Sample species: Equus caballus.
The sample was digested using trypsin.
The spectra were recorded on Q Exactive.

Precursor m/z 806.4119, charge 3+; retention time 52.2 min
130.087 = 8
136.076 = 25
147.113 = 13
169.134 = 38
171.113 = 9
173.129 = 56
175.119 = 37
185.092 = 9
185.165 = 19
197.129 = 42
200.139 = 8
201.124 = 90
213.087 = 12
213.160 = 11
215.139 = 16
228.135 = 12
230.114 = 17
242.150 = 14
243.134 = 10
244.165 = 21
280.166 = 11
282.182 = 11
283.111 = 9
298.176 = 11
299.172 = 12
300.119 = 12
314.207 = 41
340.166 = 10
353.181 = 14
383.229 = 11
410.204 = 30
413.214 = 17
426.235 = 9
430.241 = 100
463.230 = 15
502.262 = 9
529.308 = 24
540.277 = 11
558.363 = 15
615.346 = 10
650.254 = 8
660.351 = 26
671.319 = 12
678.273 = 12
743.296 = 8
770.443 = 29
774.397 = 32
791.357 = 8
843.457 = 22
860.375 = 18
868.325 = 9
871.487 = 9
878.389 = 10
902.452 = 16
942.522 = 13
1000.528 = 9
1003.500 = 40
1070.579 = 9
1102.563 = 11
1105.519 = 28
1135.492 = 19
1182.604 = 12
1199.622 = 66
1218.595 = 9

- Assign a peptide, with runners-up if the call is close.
  LPDSSYQSINIPVTQNMVPSAR (0.98)

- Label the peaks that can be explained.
  430.241 y4, 1199.622 y11, 1003.500 y9, 175.119 y1, 774.397 y7, 1105.519 b10, 660.351 y6, 136.076 imm. Y, 529.308 y5, 860.375 b8-H2O, 413.214 y4-NH3, 902.452 y8, 1182.604 y11-NH3, 678.273 int. PDSSYQ, 671.319 int. PVTQNM, 300.119 int. PDS, 298.176 a3, 540.277 int. PVTQN, 1102.563 y10, 878.389 b8, 426.235 int. PVTQ, 1218.595 b11, 791.357 b7